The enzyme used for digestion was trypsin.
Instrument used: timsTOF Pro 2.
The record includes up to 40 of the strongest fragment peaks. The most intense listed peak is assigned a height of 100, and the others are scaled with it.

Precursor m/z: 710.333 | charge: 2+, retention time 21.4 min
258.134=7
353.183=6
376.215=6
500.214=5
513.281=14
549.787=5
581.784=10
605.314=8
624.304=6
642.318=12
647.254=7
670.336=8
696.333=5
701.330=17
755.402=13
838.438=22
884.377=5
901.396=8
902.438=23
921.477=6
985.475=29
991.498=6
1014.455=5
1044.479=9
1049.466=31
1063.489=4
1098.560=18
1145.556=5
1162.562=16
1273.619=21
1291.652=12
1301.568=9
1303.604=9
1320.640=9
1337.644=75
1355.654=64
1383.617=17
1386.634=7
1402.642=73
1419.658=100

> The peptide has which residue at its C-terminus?
K = lysine.

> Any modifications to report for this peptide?
Yes. Modification(s): oxidation on M4 and oxidation on M5.

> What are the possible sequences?
EQIM(ox)M(ox)LEHTQK (almost certain, 99%)

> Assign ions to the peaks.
{"precursor": 1419.658, "y8": 1049.466, "y8-CH4SO": 985.475, "y7": 902.438, "y7-CH4SO": 838.438, "y9-CH4SO": 1098.560, "precursor-H2O²⁺": 701.330, "y9": 1162.562, "y4": 513.281, "y6": 755.402, "y5": 642.318, "y9²⁺": 581.784, "b5-H2O": 647.254, "y5-H2O": 624.304, "b3-H2O": 353.183, "y3": 376.215, "b4-H2O": 500.214}

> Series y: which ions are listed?
y3, y4, y5, y6, y7, y8 and y9.